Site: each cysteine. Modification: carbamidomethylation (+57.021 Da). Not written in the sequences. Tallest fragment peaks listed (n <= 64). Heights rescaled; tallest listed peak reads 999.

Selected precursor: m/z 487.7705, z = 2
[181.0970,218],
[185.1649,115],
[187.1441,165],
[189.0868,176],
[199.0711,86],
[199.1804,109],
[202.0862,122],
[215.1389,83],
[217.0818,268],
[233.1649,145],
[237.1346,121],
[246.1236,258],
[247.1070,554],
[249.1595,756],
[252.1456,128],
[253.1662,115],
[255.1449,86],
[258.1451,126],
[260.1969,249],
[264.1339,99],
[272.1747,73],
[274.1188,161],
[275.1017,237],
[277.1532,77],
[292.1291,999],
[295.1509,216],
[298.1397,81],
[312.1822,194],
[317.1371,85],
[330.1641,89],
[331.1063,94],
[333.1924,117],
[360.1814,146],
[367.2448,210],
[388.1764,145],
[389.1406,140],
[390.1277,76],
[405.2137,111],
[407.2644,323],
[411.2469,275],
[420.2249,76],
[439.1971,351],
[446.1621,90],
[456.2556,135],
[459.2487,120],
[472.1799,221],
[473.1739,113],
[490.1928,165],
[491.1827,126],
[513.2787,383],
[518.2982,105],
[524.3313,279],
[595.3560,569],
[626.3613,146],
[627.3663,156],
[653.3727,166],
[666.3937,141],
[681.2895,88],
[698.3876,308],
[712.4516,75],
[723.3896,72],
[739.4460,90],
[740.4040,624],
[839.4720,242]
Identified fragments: 260.20 y2 +LK, 407.26 y3 +F, 698.39 y5 +YQ, 277.15 b2 +YI, 518.30 y4-NH3, 249.16 a2
Leading candidate: YIYQFLK
Posterior probability: 0.85
Mods: none
Monoisotopic mass: 973.5273 Da
Mass error: -0.9 ppm
Matched intensity: 14%
Cleavages seen: 3 of 6
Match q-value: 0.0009
Organism: Leishmania mexicana
Order not fixed by the main ion series: Y1-I2, Y3-Q4, L6-K7

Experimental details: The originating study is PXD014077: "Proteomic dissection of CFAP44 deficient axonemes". Taxon: Leishmania mexicana MHOM/GT/2001/U1103. Sample conditions: strain: MHOM/GT/2001/U1103 Cas9 T7; material: flagellar skeletons (axonemes) of promastigotes; genotype: parental (Cas9 T7); extract: detergent- and salt-insoluble flagellar skeleton fraction. Protein digestion was performed with trypsin. Tandem mass spectra were obtained on Q Exactive by means of HCD fragmentation.